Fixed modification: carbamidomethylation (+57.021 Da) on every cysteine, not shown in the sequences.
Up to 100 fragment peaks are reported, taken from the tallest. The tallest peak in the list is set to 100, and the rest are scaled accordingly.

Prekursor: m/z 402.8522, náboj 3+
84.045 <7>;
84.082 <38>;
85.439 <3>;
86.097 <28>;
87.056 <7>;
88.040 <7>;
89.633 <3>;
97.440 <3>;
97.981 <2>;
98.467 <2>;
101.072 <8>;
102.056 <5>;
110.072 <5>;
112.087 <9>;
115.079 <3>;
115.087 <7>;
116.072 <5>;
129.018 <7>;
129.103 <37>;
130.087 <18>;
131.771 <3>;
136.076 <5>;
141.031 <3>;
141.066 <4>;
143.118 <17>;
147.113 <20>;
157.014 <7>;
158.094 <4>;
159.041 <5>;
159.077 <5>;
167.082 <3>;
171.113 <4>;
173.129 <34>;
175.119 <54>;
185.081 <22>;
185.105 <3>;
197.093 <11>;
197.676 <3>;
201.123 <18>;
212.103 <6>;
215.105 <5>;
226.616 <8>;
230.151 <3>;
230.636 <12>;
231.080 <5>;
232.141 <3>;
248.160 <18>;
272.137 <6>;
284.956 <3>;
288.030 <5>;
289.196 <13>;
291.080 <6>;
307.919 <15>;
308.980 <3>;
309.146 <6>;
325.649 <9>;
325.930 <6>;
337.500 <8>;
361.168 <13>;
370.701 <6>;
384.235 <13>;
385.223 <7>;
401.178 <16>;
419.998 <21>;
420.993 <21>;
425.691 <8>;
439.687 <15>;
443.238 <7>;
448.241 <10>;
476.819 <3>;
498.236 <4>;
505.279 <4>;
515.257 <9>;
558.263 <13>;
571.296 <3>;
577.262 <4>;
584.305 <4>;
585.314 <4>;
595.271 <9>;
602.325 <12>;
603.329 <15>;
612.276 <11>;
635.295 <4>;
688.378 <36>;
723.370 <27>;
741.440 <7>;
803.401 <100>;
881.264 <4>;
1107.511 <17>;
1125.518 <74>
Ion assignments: 84.045 immonium E-H2O | 84.082 immonium K-NH3 | 87.056 immonium N | 88.040 a1 | 102.056 immonium E | 112.087 immonium R-NH3 | 116.072 y2-NH3++ | 129.103 y1-H2O | 130.087 y1-NH3 | 147.113 y1 | 230.151 y2-H2O | 248.160 y2 | 272.137 b2 | 401.178 b3 | 448.241 y4 | 498.236 b4 | 577.262 y5-H2O | 595.271 y5 | 612.276 b5
Top hit: DREPNM[Oxidation]AETK, highly likely, 90%
Chemical formula: C47H79N15O20S | Monoisotopic mass: 1205.5347 Da | Precursor mass error: +0.1 ppm | Explained intensity: 22% | Residues whose order the peaks leave open: D1-R2, A7-E8

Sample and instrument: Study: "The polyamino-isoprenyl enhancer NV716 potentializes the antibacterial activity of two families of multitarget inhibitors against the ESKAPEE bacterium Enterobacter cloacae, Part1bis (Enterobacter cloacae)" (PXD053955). Taxonomy: Enterobacter cloacae. Sample conditions: strain: ATCC 23355; material: cell lysate; extract: streptavidin enrichment of click-labelled proteins. Proteolysis: trypsin. MS/MS acquired on Q Exactive Plus. Charge deconvolution was applied to those fragments whose charge was readable.